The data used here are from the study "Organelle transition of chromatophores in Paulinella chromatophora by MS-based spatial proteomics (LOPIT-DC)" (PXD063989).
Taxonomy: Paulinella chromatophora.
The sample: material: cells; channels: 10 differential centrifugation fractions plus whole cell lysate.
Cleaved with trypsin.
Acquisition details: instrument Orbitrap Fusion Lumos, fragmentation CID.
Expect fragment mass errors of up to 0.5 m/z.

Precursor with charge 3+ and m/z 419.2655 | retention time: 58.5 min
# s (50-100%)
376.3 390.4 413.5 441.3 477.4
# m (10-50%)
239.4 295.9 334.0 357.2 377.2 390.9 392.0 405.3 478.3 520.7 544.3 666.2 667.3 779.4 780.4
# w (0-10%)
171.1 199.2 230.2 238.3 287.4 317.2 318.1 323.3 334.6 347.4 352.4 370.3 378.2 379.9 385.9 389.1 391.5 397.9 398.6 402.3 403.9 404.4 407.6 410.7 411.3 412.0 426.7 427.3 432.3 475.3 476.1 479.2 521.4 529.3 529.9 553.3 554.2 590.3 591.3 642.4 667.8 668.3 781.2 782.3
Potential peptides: {"TPPASVLITK[TMT6plex]": "95%"}
Chemical formula: C55[13C]4H103N12[15N]O16; Calculated monoisotopic mass: 1254.7750 Da; Precursor mass error: -0.3 ppm; Explained intensity: 67%; Bond coverage: 5 of 9; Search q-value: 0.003; Neutral mass: 1254.775 Da; Stretches of unproven order: T1-P2, P3-V6
Peak labels:
413.5	parent-H2O+++
441.3	b9++
477.4	y2
376.3	y1
390.4	b8++
295.9	y3++
239.4	y2++
666.2	b7
478.3	y2 isotope
377.2	y1 isotope
334.0	b7++
779.4	b8
553.3	b6
590.3	y3
199.2	b2
591.3	y3 isotope
171.1	a2